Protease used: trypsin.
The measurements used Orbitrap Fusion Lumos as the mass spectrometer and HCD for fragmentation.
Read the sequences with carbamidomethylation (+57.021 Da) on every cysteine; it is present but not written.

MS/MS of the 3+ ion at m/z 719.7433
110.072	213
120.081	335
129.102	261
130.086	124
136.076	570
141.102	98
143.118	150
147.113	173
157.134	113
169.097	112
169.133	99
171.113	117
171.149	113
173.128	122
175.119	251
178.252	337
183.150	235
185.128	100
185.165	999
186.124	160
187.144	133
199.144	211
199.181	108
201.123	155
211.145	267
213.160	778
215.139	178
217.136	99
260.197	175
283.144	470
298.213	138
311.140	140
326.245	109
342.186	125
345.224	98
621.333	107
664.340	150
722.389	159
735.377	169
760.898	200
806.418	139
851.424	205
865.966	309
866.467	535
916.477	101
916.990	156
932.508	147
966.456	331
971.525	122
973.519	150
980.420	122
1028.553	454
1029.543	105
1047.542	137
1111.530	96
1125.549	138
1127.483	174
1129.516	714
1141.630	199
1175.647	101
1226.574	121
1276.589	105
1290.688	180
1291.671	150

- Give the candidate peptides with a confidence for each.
  VLLTPIMVDKDNMVQTVIK
Assignment confidence: very strong

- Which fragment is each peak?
  129.102	y1-H2O
130.086	y1-NH3
147.113	y1
185.165	a2
213.160	b2
260.197	y2
326.245	b3
342.186	PIM internal
760.898	y13^2
865.966	y15^2
866.467	y15^2+i
916.477	y16^2
932.508	y8
1029.543	y9-H2O
1047.542	y9
1175.647	y10
1290.688	y11

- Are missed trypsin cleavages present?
  1 found, after K10.

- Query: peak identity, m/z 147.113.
  The peak at m/z 147.113 belongs to y1, i.e. the last residue (K), charge 1+.

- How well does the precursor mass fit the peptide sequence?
  Taking 719.7389 as the calculated m/z, the error equals +6.1 ppm.